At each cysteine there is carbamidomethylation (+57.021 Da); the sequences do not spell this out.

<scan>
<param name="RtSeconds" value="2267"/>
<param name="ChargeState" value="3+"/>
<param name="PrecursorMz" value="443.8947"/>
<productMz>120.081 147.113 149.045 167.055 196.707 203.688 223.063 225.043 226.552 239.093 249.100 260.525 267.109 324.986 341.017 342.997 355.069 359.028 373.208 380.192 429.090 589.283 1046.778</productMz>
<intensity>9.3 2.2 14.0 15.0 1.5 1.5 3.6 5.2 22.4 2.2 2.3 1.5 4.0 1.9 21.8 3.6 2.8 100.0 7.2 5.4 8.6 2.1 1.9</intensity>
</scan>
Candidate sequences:
* EHIIFTTDPEK (high)
Theoretical neutral mass: 1328.6612 Da; Precursor mass error: +0.8 ppm; Intensity explained: 14%; Cleavages seen: 5 of 10; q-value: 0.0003; From protein: Glucose-6-phosphate isomerase (pgi, A0A1M7T726); Protein positions: 165-175; Species: Fervidobacterium gondwanense; Measured neutral mass: 1328.662 Da; Stretches of unproven order: E1-H2, I4-T6, T7-D8, P9-E10
Assigned peaks: {"120.08": "immonium F", "147.11": "y1", "249.10": "b2-H2O", "267.11": "b2", "373.21": "y3", "380.19": "b3", "589.28": "y5"}

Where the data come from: The sample under study is from Fervidobacterium gondwanense DSM 13020. Recorded for this sample: strain: DSM 13020; genome: CP126501. Protein cleavage by trypsin. Source instrument: Orbitrap Exploris 480.